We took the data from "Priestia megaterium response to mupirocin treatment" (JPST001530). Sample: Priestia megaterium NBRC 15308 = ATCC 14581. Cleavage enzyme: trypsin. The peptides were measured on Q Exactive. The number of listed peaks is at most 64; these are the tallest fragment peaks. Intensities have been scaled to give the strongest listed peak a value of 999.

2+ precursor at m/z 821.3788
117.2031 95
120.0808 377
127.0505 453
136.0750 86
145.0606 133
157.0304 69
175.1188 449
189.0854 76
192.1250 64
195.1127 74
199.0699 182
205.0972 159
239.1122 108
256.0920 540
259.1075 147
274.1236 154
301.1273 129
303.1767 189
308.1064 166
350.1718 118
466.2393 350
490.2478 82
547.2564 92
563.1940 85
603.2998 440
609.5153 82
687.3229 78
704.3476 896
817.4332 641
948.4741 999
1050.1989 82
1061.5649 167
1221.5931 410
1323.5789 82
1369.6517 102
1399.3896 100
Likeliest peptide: GSEFGCLMITHYQR
How sure: confident
Mass error: -0.5 ppm; Explained intensity: 83%; Cleavages seen: 10 of 13; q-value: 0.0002; Source protein: FeS assembly ATPase SufC (sufC, A0A0B6A9V2); Residues: 195-208; Taxon: Priestia megaterium; Measured neutral mass: 1640.743 Da; Residues the ladder does not order: G1-S2, E3-F4, G5-C6
Assigned peaks: {"imm. F": 120.08, "b2-H2O": 127.05, "imm. Y": 136.08, "b2": 145.06, "y1": 175.12, "int. FG": 205.10, "int. TH": 239.11, "b3-H2O": 256.09, "int. GCL": 274.12, "int. HY": 301.13, "y2": 303.18, "int. FGC": 308.11, "y3": 466.24, "b6-H2O": 563.19, "y4": 603.30, "y5-NH3": 687.32, "y5": 704.35, "y6": 817.43, "y7": 948.47, "y8": 1061.56, "y10": 1221.59}